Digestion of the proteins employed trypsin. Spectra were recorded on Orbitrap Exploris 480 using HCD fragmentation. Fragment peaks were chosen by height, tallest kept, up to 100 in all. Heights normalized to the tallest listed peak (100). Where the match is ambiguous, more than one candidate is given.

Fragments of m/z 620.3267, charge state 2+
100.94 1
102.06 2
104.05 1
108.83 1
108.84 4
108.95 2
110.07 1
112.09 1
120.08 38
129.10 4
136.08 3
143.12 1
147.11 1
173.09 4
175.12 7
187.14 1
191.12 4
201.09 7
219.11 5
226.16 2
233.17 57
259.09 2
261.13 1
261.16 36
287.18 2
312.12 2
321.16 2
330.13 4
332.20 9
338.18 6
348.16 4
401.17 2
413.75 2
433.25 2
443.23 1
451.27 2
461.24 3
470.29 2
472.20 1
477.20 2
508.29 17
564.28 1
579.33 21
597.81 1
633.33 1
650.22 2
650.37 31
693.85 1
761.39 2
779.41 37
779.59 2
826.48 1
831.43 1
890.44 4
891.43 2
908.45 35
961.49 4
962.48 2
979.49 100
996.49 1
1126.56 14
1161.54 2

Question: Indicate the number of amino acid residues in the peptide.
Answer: The peptide is 11 residues long.

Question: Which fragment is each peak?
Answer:
* 102.06 = immonium E
* 112.09 = immonium R-NH3
* 120.08 = immonium F
* 136.08 = immonium Y
* 173.09 = internal AE-CO
* 175.12 = y1
* 191.12 = internal FA-CO
* 201.09 = internal AE
* 219.11 = internal FA
* 233.17 = a2
* 259.09 = internal EE
* 261.16 = b2
* 312.12 = internal AEE-H2O
* 321.16 = y2-NH3
* 330.13 = internal AEE
* 332.20 = b3
* 338.18 = y2
* 348.16 = internal FAE
* 401.17 = internal AEEA
* 433.25 = a4
* 443.23 = b4-H2O
* 451.27 = y3
* 461.24 = b4
* 477.20 = internal FAEE
* 508.29 = y4
* 579.33 = y5
* 650.37 = y6
* 761.39 = y7-H2O
* 779.41 = y7
* 890.44 = y8-H2O
* 908.45 = y8
* 979.49 = y9
* 1126.56 = y10

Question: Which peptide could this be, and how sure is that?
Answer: LFAEEAAGLYR (very strong)

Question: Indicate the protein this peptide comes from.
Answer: Adenylyl-sulfate kinase (C3Y92_07835, A0A4P6HKT4, Solidesulfovibrio carbinolicus), residues 62 to 72.

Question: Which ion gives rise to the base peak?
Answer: m/z 979.49 = y9; the last 9 residues (AEEAAGLYR), charge 1+.